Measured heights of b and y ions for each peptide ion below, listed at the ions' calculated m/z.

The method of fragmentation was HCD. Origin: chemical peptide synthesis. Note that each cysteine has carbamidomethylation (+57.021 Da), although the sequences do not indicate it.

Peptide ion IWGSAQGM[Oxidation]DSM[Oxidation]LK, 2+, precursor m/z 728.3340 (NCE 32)
  147.113: 13% y1
  260.197: 10% y2
  300.171: 80% b2
  357.192: 20% b3
  407.232: 8% y3
  444.224: 6% b4
  471.207: 4% y8²⁺
  494.264: 32% y4
  506.726: 3% y9²⁺
  515.261: 6% b5
  550.242: 4% y10²⁺
  609.291: 17% y5
  643.320: 4% b6
  671.792: 23% y12²⁺
  700.341: 1% b7
  756.327: 8% y6
  813.348: 65% y7
  941.407: 24% y8
  1012.444: 24% y9
  1099.476: 18% y10
  1156.497: 100% y11
  1342.577: 6% y12

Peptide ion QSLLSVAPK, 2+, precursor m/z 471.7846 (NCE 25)
  147.113: 4% y1
  216.098: 11% b2
  244.166: 42% y2
  307.697: 6% y6²⁺
  315.203: 29% y3
  329.182: 6% b3
  364.239: 6% y7²⁺
  414.271: 14% y4
  442.266: 2% b4
  501.303: 100% y5
  614.387: 41% y6
  727.471: 27% y7
  814.503: 12% y8

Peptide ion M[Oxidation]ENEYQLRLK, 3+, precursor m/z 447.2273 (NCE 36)
  147.113: 21% y1
  208.653: 3% y3²⁺
  260.197: 13% y2
  265.195: 11% y4²⁺
  277.085: 14% b2
  329.224: 8% y5²⁺
  391.128: 11% b3
  410.756: 18% y6²⁺
  416.298: 40% y3
  475.277: 4% y7²⁺
  520.171: 14% b4
  529.382: 100% y4
  532.298: 5% y8²⁺
  596.820: 1% y9²⁺
  657.441: 74% y5
  820.504: 35% y6
  949.547: 9% y7

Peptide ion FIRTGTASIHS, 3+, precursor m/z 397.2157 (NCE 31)
  106.050: 15% y1
  209.134: 4% b3²⁺
  222.116: 4% y4²⁺
  243.109: 100% y2
  257.635: 2% y5²⁺
  261.160: 6% b2
  338.692: 4% b6²⁺
  356.193: 16% y3
  417.261: 6% b3
  443.225: 40% y4
  465.244: 43% y9²⁺
  514.262: 30% y5
  521.786: 61% y10²⁺
  575.330: 29% b5
  615.310: 5% y6
  672.331: 2% y7
  676.378: 17% b6
  747.415: 4% b7
  834.447: 8% b8

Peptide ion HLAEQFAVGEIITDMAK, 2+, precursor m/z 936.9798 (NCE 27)
  147.113: 14% y1
  218.150: 9% y2
  251.150: 100% b2
  322.187: 20% b3
  349.190: 16% y3
  451.230: 18% b4
  464.217: 9% y4
  565.265: 19% y5
  579.289: 24% b5
  598.309: 15% b11²⁺
  678.349: 12% y6
  705.375: 5% b13²⁺
  726.357: 23% b6
  791.433: 7% y7
  797.394: 20% b7
  868.450: 7% y16²⁺
  896.462: 43% b8
  977.497: 52% y9
  1076.566: 17% y10
  1082.526: 19% b10
  1147.603: 29% y11
  1195.611: 13% b11
  1294.671: 28% y12
  1308.695: 7% b12
  1422.730: 11% y13
  1524.769: 10% b14
  1551.772: 14% y14
  1622.809: 57% y15
  1726.847: 4% b16
  1735.894: 5% y16

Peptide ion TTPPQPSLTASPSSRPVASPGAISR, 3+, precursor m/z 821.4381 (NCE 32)
  691.381: 6% y14²⁺
  734.897: 6% y15²⁺
  770.416: 8% y16²⁺
  820.939: 11% y17²⁺
  877.481: 3% y18²⁺
  920.997: 6% y19²⁺
  954.537: 8% y10
  969.524: 100% y20²⁺
  1033.553: 11% y21²⁺
  1082.079: 33% y22²⁺
  1130.606: 11% y23²⁺